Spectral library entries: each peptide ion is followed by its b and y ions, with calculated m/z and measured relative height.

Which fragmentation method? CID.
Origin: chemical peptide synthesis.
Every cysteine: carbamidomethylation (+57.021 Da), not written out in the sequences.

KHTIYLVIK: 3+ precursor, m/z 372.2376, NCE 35
133.58 1 b(2)(2+)
147.11 12 y(1)
180.14 6 y(3)(2+)
184.11 2 b(3)(2+)
236.68 25 y(4)(2+)
240.65 28 b(4)(2+)
260.20 26 y(2)
266.16 8 b(2)
318.21 63 y(5)(2+)
322.18 25 b(5)(2+)
359.27 98 y(3)
374.75 1 y(6)(2+)
378.72 4 b(6)(2+)
425.28 6 y(7)(2+)
428.26 13 b(7)(2+)
472.35 95 y(4)
480.29 13 b(4)
484.80 10 b(8)(2+)
493.81 8 y(8)(2+)
635.41 100 y(5)
643.36 5 b(5)
748.50 2 y(6)
756.44 2 b(6)
849.54 1 y(7)
855.51 3 b(7)

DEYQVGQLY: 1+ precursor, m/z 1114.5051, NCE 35
408.14 2 b(3)
423.22 1 y(3)
480.25 1 y(4)
536.20 5 b(4)
579.31 8 y(5)
635.27 18 b(5)
692.29 4 b(6)
707.37 5 y(6)
820.35 22 b(7)
870.44 7 y(7)
933.43 100 b(8)
999.48 1 y(8)

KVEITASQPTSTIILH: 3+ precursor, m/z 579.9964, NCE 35
228.17 1 b(2)
269.16 2 y(2)
286.18 1 b(5)(2+)
298.69 1 y(5)(2+)
321.69 2 b(6)(2+)
342.21 3 y(6)(2+)
357.21 4 b(3)
365.21 11 b(7)(2+)
382.24 7 y(3)
429.24 18 b(8)(2+)
441.26 100 y(8)(2+)
470.30 11 b(4)
477.77 2 b(9)(2+)
495.33 6 y(4)
505.29 6 y(9)(2+)
528.29 6 b(10)(2+)
548.80 4 y(10)(2+)
571.34 7 b(5)
584.32 1 y(11)(2+)
596.38 7 y(5)
622.33 3 b(12)(2+)
634.85 4 y(12)(2+)
642.38 26 b(6)
678.87 6 b(13)(2+)
683.41 12 y(6)
691.39 1 y(13)(2+)
729.41 11 b(7)
735.41 2 b(14)(2+)
755.91 1 y(14)(2+)
784.46 6 y(7)
791.96 2 b(15)(2+)
805.44 1 y(15)(2+)
857.47 58 b(8)
881.51 59 y(8)
954.53 1 b(9)
1009.57 1 y(9)
1055.57 1 b(10)
1142.61 1 b(11)
1243.65 1 b(12)

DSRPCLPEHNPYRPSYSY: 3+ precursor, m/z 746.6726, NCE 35
228.61 1 b(4)(2+)
269.11 3 y(2)
359.17 2 b(3)
365.17 1 b(6)(2+)
413.70 1 b(7)(2+)
432.18 1 y(3)
456.22 1 b(4)
468.22 2 y(7)(2+)
478.22 5 b(8)(2+)
516.74 2 y(8)(2+)
519.21 1 y(4)
546.75 53 b(9)(2+)
573.76 2 y(9)(2+)
603.77 56 b(10)(2+)
616.25 14 b(5)
616.26 14 y(5)
642.29 14 y(10)(2+)
652.30 2 b(11)(2+)
706.82 2 y(11)(2+)
729.33 25 b(6)
755.34 4 y(12)(2+)
772.36 4 y(6)
811.88 21 b(13)(2+)
811.88 21 y(13)(2+)
826.39 1 b(7)
860.40 1 b(14)(2+)
891.90 1 y(14)(2+)
903.92 3 b(15)(2+)
935.43 4 y(7)
940.43 9 y(15)(2+)
955.43 30 b(8)
985.45 13 b(16)(2+)
1018.48 1 y(16)(2+)
1028.97 8 b(17)(2+)
1032.48 100 y(8)
1092.49 5 b(9)
1146.52 23 y(9)
1206.53 2 b(10)
1283.58 2 y(10)
1412.62 1 y(11)
1466.65 1 b(12)
1509.68 1 y(12)
1622.75 1 b(13)
1622.76 1 y(13)
1782.79 1 y(14)

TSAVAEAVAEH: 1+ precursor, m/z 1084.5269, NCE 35
356.16 17 y(3)
359.19 2 b(4)
430.23 8 b(5)
455.22 27 y(4)
526.26 33 y(5)
559.27 17 b(6)
630.31 63 b(7)
655.30 21 y(6)
726.34 32 y(7)
729.38 80 b(8)
800.41 74 b(9)
825.41 15 y(8)
896.45 21 y(9)
929.46 100 b(10)
983.48 3 y(10)

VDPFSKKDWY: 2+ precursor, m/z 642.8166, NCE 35
182.08 1 y(1)
215.10 1 b(2)
312.16 1 b(3)
337.68 1 b(6)(2+)
368.16 2 y(2)
370.19 1 y(5)(2+)
413.71 1 y(6)(2+)
459.22 1 b(4)
459.24 1 b(8)(2+)
483.19 1 y(3)
487.24 1 y(7)(2+)
535.77 100 y(8)(2+)
546.26 1 b(5)
552.28 3 b(9)(2+)
593.28 2 y(9)(2+)
611.28 1 y(4)
674.35 1 b(6)
739.38 1 y(5)
802.45 1 b(7)
826.41 3 y(6)
917.47 2 b(8)
973.48 1 y(7)
1070.53 2 y(8)
1103.55 1 b(9)
1185.56 1 y(9)

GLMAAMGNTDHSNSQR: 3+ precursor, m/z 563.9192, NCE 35
171.11 3 b(2)
175.12 1 y(1)
296.15 1 y(5)(2+)
302.15 11 b(3)
303.18 3 y(2)
364.68 4 y(6)(2+)
373.19 14 b(4)
390.21 1 y(3)
422.19 5 y(7)(2+)
444.23 21 b(5)
472.71 5 y(8)(2+)
504.25 5 y(4)
529.73 10 y(9)(2+)
550.24 8 b(11)(2+)
558.24 29 y(10)(2+)
575.27 16 b(6)
591.28 3 y(5)
623.77 74 y(11)(2+)
632.29 6 b(7)
650.77 8 b(13)(2+)
659.28 100 y(12)(2+)
694.80 98 y(13)(2+)
728.34 4 y(6)
746.33 3 b(8)
758.32 1 b(15)(2+)
760.32 87 y(14)(2+)
816.86 1 y(15)(2+)
843.37 2 y(7)
847.38 1 b(9)
944.42 1 y(8)
962.41 1 b(10)
1058.46 1 y(9)
1099.47 1 b(11)

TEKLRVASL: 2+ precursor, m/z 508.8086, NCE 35
219.13 14 y(2)
231.10 19 b(2)
273.17 1 y(5)(2+)
290.17 1 y(3)
314.69 3 b(5)(2+)
329.72 1 y(6)(2+)
359.19 4 b(3)
364.23 5 b(6)(2+)
389.24 2 y(4)
393.76 100 y(7)(2+)
399.75 23 b(7)(2+)
443.26 26 b(8)(2+)
458.28 12 y(8)(2+)
472.28 13 b(4)
545.34 33 y(5)
628.38 10 b(5)
658.42 65 y(6)
727.45 7 b(6)
786.52 53 y(7)
798.48 21 b(7)
885.52 4 b(8)
915.56 1 y(8)

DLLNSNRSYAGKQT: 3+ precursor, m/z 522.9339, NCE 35
217.12 1 y(4)(2+)
229.12 27 b(2)
248.12 1 y(2)
252.64 2 y(5)(2+)
342.20 13 b(3)
376.22 1 y(3)
377.69 1 y(7)(2+)
407.21 5 b(7)(2+)
433.24 18 y(4)
456.25 9 b(4)
504.28 45 y(5)
512.76 7 y(9)(2+)
532.26 17 b(9)(2+)
543.28 3 b(5)
556.28 16 y(10)(2+)
567.78 16 b(10)(2+)
596.29 3 b(11)(2+)
657.32 2 b(6)
667.34 9 y(6)
669.84 100 y(12)(2+)
724.37 28 b(13)(2+)
726.38 1 y(13)(2+)
754.37 5 y(7)
813.42 2 b(7)
900.45 4 b(8)
910.47 1 y(8)
1024.52 1 y(9)
1063.52 1 b(9)
1111.55 1 y(10)
1134.55 1 b(10)
1191.58 1 b(11)
1319.67 1 b(12)

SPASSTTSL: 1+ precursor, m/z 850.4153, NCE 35
256.13 20 b(3)
320.18 6 y(3)
343.16 48 b(4)
421.23 7 y(4)
430.19 41 b(5)
508.26 19 y(5)
531.24 66 b(6)
595.29 68 y(6)
632.29 100 b(7)
666.33 54 y(7)
719.32 80 b(8)
763.38 23 y(8)